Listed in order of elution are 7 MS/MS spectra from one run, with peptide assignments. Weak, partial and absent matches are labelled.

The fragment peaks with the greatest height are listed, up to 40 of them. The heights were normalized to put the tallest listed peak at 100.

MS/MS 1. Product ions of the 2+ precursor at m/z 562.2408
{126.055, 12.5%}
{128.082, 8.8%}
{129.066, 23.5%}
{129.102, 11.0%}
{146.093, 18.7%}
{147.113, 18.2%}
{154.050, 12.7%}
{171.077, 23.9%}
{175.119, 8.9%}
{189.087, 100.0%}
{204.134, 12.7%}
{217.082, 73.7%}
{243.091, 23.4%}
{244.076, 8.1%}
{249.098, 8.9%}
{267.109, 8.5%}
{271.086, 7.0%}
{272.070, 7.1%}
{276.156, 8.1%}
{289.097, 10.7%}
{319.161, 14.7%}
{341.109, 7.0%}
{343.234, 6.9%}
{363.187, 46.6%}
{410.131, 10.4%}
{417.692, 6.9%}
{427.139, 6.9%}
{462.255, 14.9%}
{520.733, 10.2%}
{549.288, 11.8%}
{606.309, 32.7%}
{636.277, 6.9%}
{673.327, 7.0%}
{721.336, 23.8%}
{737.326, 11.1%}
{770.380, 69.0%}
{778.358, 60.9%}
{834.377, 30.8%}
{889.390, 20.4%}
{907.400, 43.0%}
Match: SEEGN[Deamidated]GSVSEK
Estimated confidence: 0.99
Intensity explained: 55% | Species: Homo sapiens | Order not fixed by the main ion series: S1-E2
Marked peaks:
  129.102 y1-18
  147.113 y1
  189.087 a2
  217.082 b2
  276.156 y2
  363.187 y3
  462.255 y4
  549.288 y5
  606.309 y6
  721.336 y7
  778.358 y8
  889.390 y9-18
  907.400 y9

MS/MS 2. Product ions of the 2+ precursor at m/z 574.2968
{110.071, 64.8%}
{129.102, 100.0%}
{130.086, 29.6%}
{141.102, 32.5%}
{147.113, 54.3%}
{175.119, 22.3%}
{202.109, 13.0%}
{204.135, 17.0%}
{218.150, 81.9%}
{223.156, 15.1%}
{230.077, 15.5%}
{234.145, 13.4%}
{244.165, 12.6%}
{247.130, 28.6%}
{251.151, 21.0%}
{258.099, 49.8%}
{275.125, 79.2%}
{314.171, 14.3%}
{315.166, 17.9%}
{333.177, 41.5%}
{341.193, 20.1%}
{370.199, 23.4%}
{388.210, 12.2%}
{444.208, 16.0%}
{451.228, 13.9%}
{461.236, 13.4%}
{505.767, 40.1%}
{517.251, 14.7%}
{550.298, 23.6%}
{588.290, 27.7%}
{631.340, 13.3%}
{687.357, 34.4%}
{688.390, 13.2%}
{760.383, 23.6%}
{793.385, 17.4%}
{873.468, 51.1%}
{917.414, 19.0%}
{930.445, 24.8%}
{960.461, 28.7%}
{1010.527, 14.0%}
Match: HHLEAVQN[Deamidated]AK
Estimated confidence: 0.98
Intensity explained: 74% | Species: Homo sapiens | Order not fixed by the main ion series: none
Marked peaks:
  110.071 immonium H
  129.102 y1-18
  130.086 y1-17
  147.113 y1
  218.150 y2
  223.156 HL-28 internal
  247.130 a2
  251.151 HL internal
  275.125 b2
  314.171 LEA internal
  315.166 y3-18
  333.177 y3
  370.199 b3-18
  388.210 b3
  444.208 y4-17
  451.228 HLEA internal
  461.236 y4
  505.767 y9(2+)
  517.251 b4
  588.290 b5
  631.340 y6
  687.357 b6
  760.383 y7
  873.468 y8
  930.445 b8
  1010.527 y9

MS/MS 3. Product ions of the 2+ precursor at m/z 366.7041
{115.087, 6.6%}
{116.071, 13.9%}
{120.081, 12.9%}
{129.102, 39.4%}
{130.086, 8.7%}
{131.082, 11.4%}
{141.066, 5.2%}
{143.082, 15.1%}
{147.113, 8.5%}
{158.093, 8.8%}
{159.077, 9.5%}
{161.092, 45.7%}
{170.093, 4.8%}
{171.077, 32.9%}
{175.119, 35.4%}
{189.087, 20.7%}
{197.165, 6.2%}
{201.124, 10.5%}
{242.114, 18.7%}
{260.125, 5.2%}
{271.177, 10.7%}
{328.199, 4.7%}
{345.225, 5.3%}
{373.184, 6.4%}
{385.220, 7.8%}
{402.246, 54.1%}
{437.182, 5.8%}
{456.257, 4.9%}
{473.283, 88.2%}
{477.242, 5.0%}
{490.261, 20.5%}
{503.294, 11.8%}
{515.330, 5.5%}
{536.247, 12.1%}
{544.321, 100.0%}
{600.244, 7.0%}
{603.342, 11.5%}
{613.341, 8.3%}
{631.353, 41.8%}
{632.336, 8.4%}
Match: TSAAGGLR
Estimated confidence: 0.99
Intensity explained: 73% | Species: Homo sapiens | Order not fixed by the main ion series: G6-L7
Marked peaks:
  115.087 AA-28 internal
  131.082 SA-28 internal
  141.066 SA-18 internal
  143.082 AA internal
  158.093 y1-17
  159.077 SA internal
  161.092 a2
  171.077 b2-18
  175.119 y1
  189.087 b2
  242.114 b3-18
  260.125 b3
  271.177 y2-17
  328.199 y3-17
  345.225 y3
  385.220 y4-17
  402.246 y4
  456.257 y5-17
  473.283 y5
  544.321 y6
  613.341 y7-18
  631.353 y7

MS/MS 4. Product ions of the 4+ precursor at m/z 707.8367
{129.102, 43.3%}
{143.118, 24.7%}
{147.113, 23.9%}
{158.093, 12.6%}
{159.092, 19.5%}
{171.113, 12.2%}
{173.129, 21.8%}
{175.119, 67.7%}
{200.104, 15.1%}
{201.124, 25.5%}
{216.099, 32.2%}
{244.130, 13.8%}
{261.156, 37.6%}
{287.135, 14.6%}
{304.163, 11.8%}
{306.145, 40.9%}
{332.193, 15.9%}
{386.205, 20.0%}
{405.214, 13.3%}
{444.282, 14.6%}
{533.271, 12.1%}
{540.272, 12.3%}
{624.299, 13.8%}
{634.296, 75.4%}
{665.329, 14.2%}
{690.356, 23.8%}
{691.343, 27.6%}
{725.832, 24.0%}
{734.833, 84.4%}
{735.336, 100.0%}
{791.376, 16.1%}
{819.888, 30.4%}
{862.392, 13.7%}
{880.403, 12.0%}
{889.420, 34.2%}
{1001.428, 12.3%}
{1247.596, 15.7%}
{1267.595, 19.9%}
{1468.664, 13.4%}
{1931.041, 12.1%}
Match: LSQATKN[Deamidated]SGSSQGLGGSPGSHSHTTMANK
Estimated confidence: 0.45
Runners-up: LSQ[Deamidated]ATKNSGSSQGLGGSPGSHSHTTMANK (prob. 0.25); LSQATKNSGSSQ[Deamidated]GLGGSPGSHSHTTMANK (prob. 0.20)
Marked peaks (first sequence):
  129.102 y1-18
  143.118 GL-28 internal
  147.113 y1
  171.113 GL internal
  173.129 a2
  200.104 QA internal
  201.124 b2
  216.099 SQ internal
  244.130 y2-17
  261.156 y2
  287.135 SQA internal
  332.193 y3
  386.205 SQGL internal
  624.299 b13(2+)
  634.296 y12(2+)
  665.329 y6
  725.832 y15-18(2+)
  734.833 y15(2+)
  735.336 y15(2+) M+1
  791.376 y16(2+)
  819.888 y17(2+)
  889.420 y8
  1247.596 b13
  1267.595 y12
  1468.664 y15

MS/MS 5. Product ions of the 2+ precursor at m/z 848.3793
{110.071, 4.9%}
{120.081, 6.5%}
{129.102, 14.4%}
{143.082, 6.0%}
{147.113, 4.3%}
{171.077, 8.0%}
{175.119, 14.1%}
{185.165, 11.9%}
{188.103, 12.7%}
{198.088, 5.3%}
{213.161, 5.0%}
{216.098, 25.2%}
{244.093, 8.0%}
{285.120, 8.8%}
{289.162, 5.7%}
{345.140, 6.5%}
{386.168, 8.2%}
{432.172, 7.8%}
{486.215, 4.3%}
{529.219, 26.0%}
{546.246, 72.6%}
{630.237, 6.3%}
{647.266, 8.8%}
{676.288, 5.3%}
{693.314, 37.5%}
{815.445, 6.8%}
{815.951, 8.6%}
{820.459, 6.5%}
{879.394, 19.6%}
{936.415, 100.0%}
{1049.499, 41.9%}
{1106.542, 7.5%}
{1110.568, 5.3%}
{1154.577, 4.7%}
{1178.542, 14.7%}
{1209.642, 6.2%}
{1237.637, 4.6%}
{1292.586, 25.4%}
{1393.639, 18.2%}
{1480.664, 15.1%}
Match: NTSTNEIGWFPC[Carbamidomethyl]NR
Estimated confidence: 0.99
Intensity explained: 82% | Species: Homo sapiens | Order not fixed by the main ion series: N1-T2, P11-C12
Marked peaks:
  120.081 immonium F
  175.119 y1
  188.103 a2
  198.088 b2-18
  216.098 b2
  244.093 NE internal
  285.120 b3-18
  289.162 y2
  345.140 TNE internal
  386.168 b4-18
  432.172 STNE internal
  529.219 y4-17
  546.246 y4
  630.237 b6-17
  647.266 b6
  676.288 y5-17
  693.314 y5
  879.394 y6
  936.415 y7
  1049.499 y8
  1178.542 y9
  1292.586 y10
  1393.639 y11
  1480.664 y12

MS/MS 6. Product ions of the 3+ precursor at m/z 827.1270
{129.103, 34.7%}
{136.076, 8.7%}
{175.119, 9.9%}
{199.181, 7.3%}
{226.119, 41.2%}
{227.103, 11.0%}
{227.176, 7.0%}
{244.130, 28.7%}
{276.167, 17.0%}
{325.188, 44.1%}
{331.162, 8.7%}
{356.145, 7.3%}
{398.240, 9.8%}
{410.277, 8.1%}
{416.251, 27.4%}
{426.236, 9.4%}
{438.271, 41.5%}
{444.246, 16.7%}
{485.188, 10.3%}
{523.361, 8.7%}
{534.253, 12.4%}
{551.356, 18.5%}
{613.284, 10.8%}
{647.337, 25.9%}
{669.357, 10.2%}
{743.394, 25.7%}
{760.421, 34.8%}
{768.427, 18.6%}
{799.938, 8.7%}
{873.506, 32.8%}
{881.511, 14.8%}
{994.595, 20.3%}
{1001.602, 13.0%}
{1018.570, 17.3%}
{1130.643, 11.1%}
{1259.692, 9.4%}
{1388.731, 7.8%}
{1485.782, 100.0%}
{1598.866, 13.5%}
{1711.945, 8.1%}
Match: KDSIPQVLLPEEEKLIIEETR
Estimated confidence: 0.99
Intensity explained: 91% | Species: Homo sapiens | Order not fixed by the main ion series: K1-D2, P5-Q6
Marked peaks:
  175.119 y1
  199.181 LL-28 internal
  226.119 b2-18
  227.103 b2-17
  227.176 LL internal
  244.130 b2
  276.167 y2
  325.188 PQV internal
  331.162 b3
  356.145 PEE internal
  416.251 a4
  426.236 b4-18
  438.271 IPQV internal
  444.246 b4
  485.188 PEEE internal
  534.253 y4
  551.356 PQVLL internal
  613.284 PEEEK internal
  647.337 y5
  669.357 b6
  743.394 y12(2+)
  760.421 y6
  768.427 b7
  799.938 y13(2+)
  873.506 y7
  881.511 b8
  994.595 b9
  1001.602 y8
  1018.570 y17(2+)
  1130.643 y9
  1259.692 y10
  1388.731 y11
  1485.782 y12
  1598.866 y13
  1711.945 y14

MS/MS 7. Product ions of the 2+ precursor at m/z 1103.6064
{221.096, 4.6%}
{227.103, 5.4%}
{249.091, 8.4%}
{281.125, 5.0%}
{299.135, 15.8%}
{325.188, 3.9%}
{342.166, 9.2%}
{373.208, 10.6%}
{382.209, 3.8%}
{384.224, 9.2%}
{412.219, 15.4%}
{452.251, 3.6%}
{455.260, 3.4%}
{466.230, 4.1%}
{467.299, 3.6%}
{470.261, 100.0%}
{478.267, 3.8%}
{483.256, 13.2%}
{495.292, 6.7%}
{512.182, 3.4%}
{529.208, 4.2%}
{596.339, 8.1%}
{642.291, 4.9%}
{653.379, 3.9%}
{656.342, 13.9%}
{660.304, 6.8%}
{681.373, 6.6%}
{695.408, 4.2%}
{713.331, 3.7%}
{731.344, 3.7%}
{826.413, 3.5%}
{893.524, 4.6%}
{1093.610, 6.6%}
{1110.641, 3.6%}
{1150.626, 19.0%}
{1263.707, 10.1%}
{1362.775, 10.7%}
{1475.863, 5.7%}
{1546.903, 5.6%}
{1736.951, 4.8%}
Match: M[Oxidation]TPSNIAIVLGPNLLWPPEK
Estimated confidence: 0.99
Intensity explained: 82% | Order not fixed by the main ion series: M1-T2, P3-I6, P12-L15, P18-K20
Marked peaks:
  221.096 a2
  227.103 PE internal
  249.091 b2
  281.125 PSN-18 internal
  299.135 PSN internal
  325.188 PNL internal
  373.208 y3
  382.209 LGPN internal
  412.219 PSNI internal
  452.251 y4-18
  470.261 y4
  483.256 PSNIA internal
  529.208 b5-18
  596.339 PSNIAI internal
  642.291 b6-18
  656.342 y5
  660.304 b6
  713.331 b7-18
  731.344 b7
  826.413 b8-18
  1093.610 y9
  1150.626 y10
  1263.707 y11
  1362.775 y12
  1475.863 y13
  1546.903 y14
  1736.951 b16

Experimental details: Source organism: Homo sapiens. Sample conditions: clinical group: histologically normal; time: adult; material: natural killer cells; extract: SDS-PAGE gel protein fractionation; method: gel fractionation, LTQ Orbitrap Elite; fraction: 09. The peptides come from proteins digested with trypsin. Note that fragmentation was by HCD.